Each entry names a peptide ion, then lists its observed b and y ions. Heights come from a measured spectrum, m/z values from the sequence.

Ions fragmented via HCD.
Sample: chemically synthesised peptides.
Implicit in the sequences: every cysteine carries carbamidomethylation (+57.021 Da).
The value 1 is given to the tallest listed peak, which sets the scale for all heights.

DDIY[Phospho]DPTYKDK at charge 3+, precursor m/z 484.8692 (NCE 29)
147.113=0.35 <y1>,
231.061=0.30 <b2>,
262.140=0.18 <y2>,
344.145=0.05 <b3>,
376.203=1.00 <y6^2>,
390.235=0.14 <y3>,
433.716=0.15 <y7^2>,
553.298=0.26 <y4>,
555.231=0.79 <y8^2>,
611.773=0.46 <y9^2>,
654.346=0.24 <y5>,
751.398=0.84 <y6>,
866.425=0.20 <y7>,
1109.455=0.15 <y8>

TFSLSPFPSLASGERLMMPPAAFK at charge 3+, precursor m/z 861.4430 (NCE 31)
147.113=0.21 <y1>,
249.123=0.53 <b2>,
294.181=0.27 <y2>,
336.155=0.43 <b3>,
365.218=0.18 <y3>,
533.308=0.13 <y5>,
536.271=0.04 <b5>,
630.361=0.82 <y6>,
753.384=0.07 <y14^2>,
761.401=0.15 <y7>,
809.926=0.06 <y15^2>,
853.442=0.12 <y16^2>,
877.445=0.10 <b8>,
901.968=1.00 <y17^2>,
975.502=0.19 <y18^2>,
1024.029=0.78 <y19^2>,
1025.510=0.29 <b19^2>,
1067.545=0.42 <y20^2>,
1124.087=0.08 <y21^2>,
1167.603=0.14 <y22^2>,
1434.723=0.07 <y13>,
1505.760=0.13 <y14>,
1705.876=0.05 <y16>,
1802.929=0.07 <y17>

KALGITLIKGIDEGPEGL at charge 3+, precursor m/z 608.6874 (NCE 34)
132.102=0.69 <y1>,
189.123=1.00 <y2>,
200.139=0.06 <b2>,
313.223=0.11 <b3>,
318.166=0.02 <y3>,
370.245=0.06 <b4>,
415.219=0.13 <y4>,
472.240=0.05 <y5>,
483.329=0.28 <b5>,
498.334=0.10 <b10^2>,
554.876=0.06 <b11^2>,
584.377=0.12 <b6>,
612.390=0.16 <b12^2>,
676.911=0.04 <b13^2>,
697.461=0.20 <b7>,
705.422=0.27 <b14^2>,
753.948=0.03 <b15^2>,
810.545=0.27 <b8>,
818.469=0.12 <b16^2>,
846.980=0.07 <b17^2>,
938.640=0.02 <b9>,
995.661=0.02 <b10>,
1014.510=0.02 <y10>,
1108.745=0.02 <b11>,
1223.772=0.01 <b12>

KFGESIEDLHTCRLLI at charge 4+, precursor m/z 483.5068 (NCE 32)
132.102=0.30 <y1>,
245.186=0.11 <y2>,
275.137=0.03 <b5^2>,
276.171=0.06 <b2>,
333.192=0.06 <b3>,
456.758=0.46 <y7^2>,
462.235=0.19 <b4>,
549.267=0.82 <b5>,
570.813=0.32 <y9^2>,
578.785=0.05 <b10^2>,
635.335=1.00 <y10^2>,
662.351=0.09 <b6>,
674.402=0.16 <y5>,
691.877=0.09 <y11^2>,
735.393=0.05 <y12^2>,
775.449=0.50 <y6>,
912.508=0.11 <y7>

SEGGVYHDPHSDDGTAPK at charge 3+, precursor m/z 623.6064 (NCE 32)
147.113=0.10 <y1>,
217.082=0.41 <b2>,
244.166=0.66 <y2>,
274.103=0.08 <b3>,
315.203=0.06 <y3>,
331.125=0.07 <b4>,
430.193=0.06 <b5>,
464.212=0.39 <y9^2>,
473.272=0.15 <y5>,
512.738=1.00 <y10^2>,
570.252=0.04 <y11^2>,
588.299=0.09 <y6>,
638.781=0.12 <y12^2>,
698.774=0.03 <b13^2>,
703.326=0.09 <y7>,
720.313=0.23 <y13^2>,
727.284=0.02 <b14^2>,
730.315=0.06 <b7>,
769.847=0.08 <y14^2>,
777.808=0.04 <b15^2>,
790.358=0.42 <y8>,
798.358=0.07 <y15^2>,
813.327=0.03 <b16^2>,
826.869=0.47 <y16^2>,
845.342=0.75 <b8>,
891.390=0.04 <y17^2>,
927.417=0.07 <y9>,
1024.469=0.33 <y10>,
1139.496=0.10 <y11>,
1276.555=0.03 <y12>

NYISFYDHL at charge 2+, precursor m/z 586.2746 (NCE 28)
132.102=0.02 <y1>,
269.161=0.19 <y2>,
278.114=0.46 <b2>,
384.188=0.12 <y3>,
391.198=0.27 <b3>,
547.251=0.14 <y4>,
694.320=0.19 <y5>,
781.352=1.00 <y6>,
894.436=0.81 <y7>,
1057.499=0.03 <y8>

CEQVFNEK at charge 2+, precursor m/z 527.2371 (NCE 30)
147.113=0.19 <y1>,
276.155=0.19 <y2>,
290.081=0.64 <b2>,
382.701=0.02 <y6^2>,
390.198=0.42 <y3>,
418.139=0.52 <b3>,
517.208=0.14 <b4>,
537.267=1.00 <y4>,
636.335=0.72 <y5>,
664.276=0.03 <b5>,
764.394=0.90 <y6>,
893.436=0.25 <y7>,
907.361=0.01 <b7>

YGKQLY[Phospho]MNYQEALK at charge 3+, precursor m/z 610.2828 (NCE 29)
147.113=0.51 <y1>,
260.197=0.23 <y2>,
331.234=0.26 <y3>,
417.183=0.31 <b6^2>,
460.277=0.44 <y4>,
477.246=0.21 <b4>,
482.704=0.08 <b7^2>,
539.725=0.16 <b8^2>,
588.335=0.63 <y5>,
590.330=0.39 <b5>,
621.257=0.22 <b9^2>,
751.398=0.96 <y6>,
804.878=0.11 <y12^2>,
833.359=1.00 <b6>,
865.441=0.70 <y7>,
964.400=0.30 <b7>,
996.482=0.41 <y8>,
1078.443=0.17 <b8>,
1239.512=0.10 <y9>